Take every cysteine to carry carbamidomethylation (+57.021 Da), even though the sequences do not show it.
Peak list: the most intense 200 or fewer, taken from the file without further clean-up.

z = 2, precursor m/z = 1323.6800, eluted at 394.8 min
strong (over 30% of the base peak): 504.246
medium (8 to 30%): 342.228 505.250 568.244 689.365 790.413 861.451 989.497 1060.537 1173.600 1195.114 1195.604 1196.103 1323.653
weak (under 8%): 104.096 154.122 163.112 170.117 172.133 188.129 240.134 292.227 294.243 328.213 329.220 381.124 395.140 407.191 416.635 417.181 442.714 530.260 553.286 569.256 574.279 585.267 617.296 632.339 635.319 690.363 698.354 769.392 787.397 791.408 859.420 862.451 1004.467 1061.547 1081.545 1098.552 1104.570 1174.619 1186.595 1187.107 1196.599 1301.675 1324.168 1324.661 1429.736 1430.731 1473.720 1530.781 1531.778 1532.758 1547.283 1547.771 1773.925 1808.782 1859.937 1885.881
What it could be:
* ASVPDGFLSELTQQLAQATGKPPQY, probability 0.99
Mods: none; Chemical formula: C118H184N30O39; Cleavages seen: 14 of 24; Protein match: Macrophage migration inhibitory factor (MIF, P14174); Precursor neutral mass: 2645.345 Da; Order not shown by the fragments: A1-V3, P4-L8, S9-L11, P23-Y25
Fragment matches:
ion	m/z
b3-H2O	240.134
y3	407.191
y4	504.246
y4 iso1	505.250
int PDGFL	530.260
int PDGFLS	617.296
y5	632.339
y6	689.365
y6 iso1	690.363
b8-H2O	769.392
b8	787.397
y7	790.413
y8	861.451
y8 iso1	862.451
y9	989.497
y10	1060.537
y10 iso1	1061.547
b11-H2O	1098.552
y11	1173.600
y22-NH3^2	1186.595
y22-NH3^2 iso1	1187.107
y22^2	1195.114
y12	1301.675
y13	1429.736
y13 iso1	1430.731
b14	1473.720
y14	1530.781
y14 iso1	1531.778
y17	1859.937

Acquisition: Taxon: Homo sapiens. The peptide ions were fragmented by HCD.